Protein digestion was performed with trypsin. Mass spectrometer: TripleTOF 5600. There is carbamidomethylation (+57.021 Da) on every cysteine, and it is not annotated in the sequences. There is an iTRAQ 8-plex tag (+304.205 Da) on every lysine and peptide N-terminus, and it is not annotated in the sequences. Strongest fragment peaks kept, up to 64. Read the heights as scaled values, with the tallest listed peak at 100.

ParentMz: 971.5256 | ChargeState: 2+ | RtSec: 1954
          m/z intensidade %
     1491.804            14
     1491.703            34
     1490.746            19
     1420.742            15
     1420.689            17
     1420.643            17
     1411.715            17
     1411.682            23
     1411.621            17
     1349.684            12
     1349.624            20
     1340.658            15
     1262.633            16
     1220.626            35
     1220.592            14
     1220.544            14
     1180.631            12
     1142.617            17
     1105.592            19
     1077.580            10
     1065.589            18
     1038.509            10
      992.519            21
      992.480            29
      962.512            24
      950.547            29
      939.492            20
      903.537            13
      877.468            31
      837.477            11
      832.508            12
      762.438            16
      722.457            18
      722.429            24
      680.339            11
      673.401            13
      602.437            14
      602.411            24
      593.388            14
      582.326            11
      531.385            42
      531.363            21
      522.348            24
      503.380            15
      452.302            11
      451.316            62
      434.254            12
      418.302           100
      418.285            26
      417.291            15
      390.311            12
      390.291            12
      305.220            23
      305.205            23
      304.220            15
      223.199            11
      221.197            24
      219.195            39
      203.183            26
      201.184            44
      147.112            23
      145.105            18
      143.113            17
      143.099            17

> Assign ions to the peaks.
| m/z | ion |
|---|---|
| 418.302 | b(1) |
| 451.316 | y(1) |
| 503.380 | a(2) |
| 522.348 | y(2) |
| 531.385 | b(2) |
| 593.388 | y(3) |
| 602.411 | b(3) |
| 722.429 | y(4) |
| 762.438 | b(4) |
| 837.477 | y(5) |
| 877.468 | b(5) |
| 950.547 | y(6) |
| 962.512 | parent-H2O^2+ |
| 992.519 | b(6) |
| 1065.589 | y(7) |
| 1105.592 | b(7) |
| 1220.626 | b(8) |
| 1411.682 | y(10) |
| 1420.689 | b(10) |
| 1491.703 | b(11) |

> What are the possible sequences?
- ILACDDLDEAAK (very strong)

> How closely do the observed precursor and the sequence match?
The deviation from the calculated m/z of 971.5242 is +1.4 ppm.

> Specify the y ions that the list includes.
y1, y2, y3, y4, y5, y6, y7 and y10.